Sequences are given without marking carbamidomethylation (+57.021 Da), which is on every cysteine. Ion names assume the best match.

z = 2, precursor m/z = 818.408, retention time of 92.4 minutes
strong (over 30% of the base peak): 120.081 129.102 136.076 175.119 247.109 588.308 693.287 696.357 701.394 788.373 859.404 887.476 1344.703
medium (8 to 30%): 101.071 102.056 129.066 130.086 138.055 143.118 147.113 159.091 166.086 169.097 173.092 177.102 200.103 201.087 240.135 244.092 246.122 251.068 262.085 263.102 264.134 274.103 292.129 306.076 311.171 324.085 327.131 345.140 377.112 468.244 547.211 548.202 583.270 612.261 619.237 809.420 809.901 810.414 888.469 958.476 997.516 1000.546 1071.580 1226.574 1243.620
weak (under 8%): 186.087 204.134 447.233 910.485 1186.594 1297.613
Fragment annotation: a1 (101.071) | immonium Y (136.076) | immonium W (159.091) | y1 (175.119) | internal-GDA (244.092) | a2 (264.134) | internal-TGD (274.103) | b2 (292.129) | internal-TGDA (345.140) | b5-H2O (547.211) | b5-NH3 (548.202) | y5 (588.308) | b6-NH3 (619.237) | y6 (701.394) | parent-H2O++ (809.420) | parent-NH3++ (809.901) | y7 (887.476) | y8 (1000.546) | y9 (1071.580) | y11 (1243.620) | y12 (1344.703)
Hits: {"QYTGDALWLPNTTR": "high"}
Modified residues: none
Chemical formula: C73H110N20O23
Monoisotopic mass: 1634.8053 Da
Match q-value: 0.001
Protein: Chlorophyll a-b binding protein, chloroplastic (D9Q98_009594, A0A9D4YSP2)
Protein's organism: Chlorella vulgaris
Residues the ladder does not order: Q1-Y2, G4-D5, P10-T13

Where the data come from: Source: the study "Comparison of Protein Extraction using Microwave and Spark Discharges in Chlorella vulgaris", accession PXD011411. Sample organism: Chlorella vulgaris. Conditions of this sample: material: whole cells; treatment: spark discharge; extract: pellet; time: directly processed. Proteolysis was carried out with trypsin. Mass spectrometer Q Exactive, fragmentation HCD.